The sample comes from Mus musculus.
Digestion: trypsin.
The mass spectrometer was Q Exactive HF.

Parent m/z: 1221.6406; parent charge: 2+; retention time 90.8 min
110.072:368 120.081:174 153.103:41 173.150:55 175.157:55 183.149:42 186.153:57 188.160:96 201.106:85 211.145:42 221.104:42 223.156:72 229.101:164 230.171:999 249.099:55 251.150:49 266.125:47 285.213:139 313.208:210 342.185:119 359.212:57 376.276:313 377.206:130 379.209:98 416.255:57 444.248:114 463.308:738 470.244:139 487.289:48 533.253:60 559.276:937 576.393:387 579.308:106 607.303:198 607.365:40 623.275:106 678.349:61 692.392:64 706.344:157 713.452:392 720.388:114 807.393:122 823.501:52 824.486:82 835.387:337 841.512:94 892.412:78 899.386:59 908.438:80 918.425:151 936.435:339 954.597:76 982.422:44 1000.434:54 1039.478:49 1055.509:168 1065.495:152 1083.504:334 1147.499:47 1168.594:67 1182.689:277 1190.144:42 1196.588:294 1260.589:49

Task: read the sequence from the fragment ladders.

Precursor m/z 1221.6406 at 2+ works out to 2441.267 Da neutral mass.

y series read C-terminus first; origin at water plus a proton (19.018):
y1 376.276: +357.258 = K(+229.16)
y2 463.308: +87.032 = S
y3 576.393: +113.085 = L/I
y4 713.452: +137.059 = H
y5 841.512: +128.060 = Q
y6 954.597: +113.085 = L/I
y8 1182.689: +228.092 = a gap (could be D + L/I, or E + V, or M + P, or N + N, in either order)
Step from the final y ion to the whole peptide (MH+): 1259.58 = a gap, not read here

b-ion series, N-terminus onward, starting at 1.007 (a proton):
b1 377.206: +376.199 = M(+15.99) with the terminal +229.16
b3 623.275: +246.069 = a gap (could be D + M, in either order)
b5 899.386: +276.111 = a gap (could be E + F, in either order)
b6 1000.434: +101.048 = T
b7 1147.499: +147.065 = F
b8 1260.589: +113.090 = L/I

That gives (tmt)-M(ox)<246.069><276.111>TFL<228.092>LQHLSK(tmt); these steps do not settle the rest. L is written for L/I.

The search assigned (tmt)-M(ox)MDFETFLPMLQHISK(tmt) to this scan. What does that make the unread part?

246.069 = MD (calculated 246.067)
276.111 = FE (calculated 276.111)
228.092 = PM (calculated 228.093)
Total: 2441.256 Da calculated, 2441.267 Da from the precursor.

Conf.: 0.90
Next best: (tmt)-MM(ox)DFETFLPMLQHISK(tmt) (prob. 0.05)
Fragment ions, taking the likeliest candidate: 376.28 (y1) | 463.31 (y2) | 576.39 (y3) | 713.45 (y4) | 841.51 (y5) | 954.60 (y6) | 1182.69 (y8) | 377.21 (b1) | 623.28 (b3) | 899.39 (b5) | 1000.43 (b6) | 1147.50 (b7) | 1260.59 (b8) | 823.50 (y5-H2O) | 824.49 (y5-NH3) | 444.25 (b2-CH4SO) | 559.28 (b3-CH4SO) | 706.34 (b4-CH4SO) | 835.39 (b5-CH4SO) | 936.44 (b6-CH4SO) | 982.42 (b6-H2O) | 1083.50 (b7-CH4SO) | 1196.59 (b8-CH4SO) | 342.19 (internal-LPM) | 379.21 (internal-LQH) | 470.24 (internal-PMLQ) | 607.30 (internal-PMLQH) | 720.39 (internal-PMLQHI) | 110.07 (Imm-H) | 120.08 (Imm-F) | 230.17 (tag ion)